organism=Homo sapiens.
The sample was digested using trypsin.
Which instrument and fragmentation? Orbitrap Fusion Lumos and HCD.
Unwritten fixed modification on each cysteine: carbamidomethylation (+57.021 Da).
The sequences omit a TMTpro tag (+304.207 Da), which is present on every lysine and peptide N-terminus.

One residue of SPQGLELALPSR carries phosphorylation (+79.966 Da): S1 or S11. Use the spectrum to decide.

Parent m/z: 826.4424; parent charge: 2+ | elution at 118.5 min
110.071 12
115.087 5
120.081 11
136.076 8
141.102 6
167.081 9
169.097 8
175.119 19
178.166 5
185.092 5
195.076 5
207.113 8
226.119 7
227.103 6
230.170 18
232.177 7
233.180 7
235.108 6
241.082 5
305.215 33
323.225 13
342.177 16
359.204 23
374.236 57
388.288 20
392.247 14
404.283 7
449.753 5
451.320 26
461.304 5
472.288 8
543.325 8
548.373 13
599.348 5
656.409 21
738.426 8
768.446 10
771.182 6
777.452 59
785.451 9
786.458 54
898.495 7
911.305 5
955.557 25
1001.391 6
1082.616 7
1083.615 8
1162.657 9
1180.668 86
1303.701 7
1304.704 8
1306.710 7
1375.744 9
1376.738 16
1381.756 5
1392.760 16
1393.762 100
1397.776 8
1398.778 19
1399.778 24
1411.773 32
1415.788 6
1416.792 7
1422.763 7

Ion evidence (y3 at 359.204, y9 at 955.557 and y11 at 1180.668) fits S1, not S11. Site: S1. Peptide: S[Phospho]PQGLELALPSR.

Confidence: almost certain, 99%
Peak annotations:
y1	175.119
whole tag	305.215
y3-NH3	342.177
y3	359.204
y4	472.288
y5	543.325
b3-H3PO4	599.348
y6	656.409
precursor-H3PO4²⁺	777.452
y7	785.451
b6-H3PO4	898.495
y9	955.557
b8-H3PO4	1082.616
y10	1083.615
y11-H2O	1162.657
y11	1180.668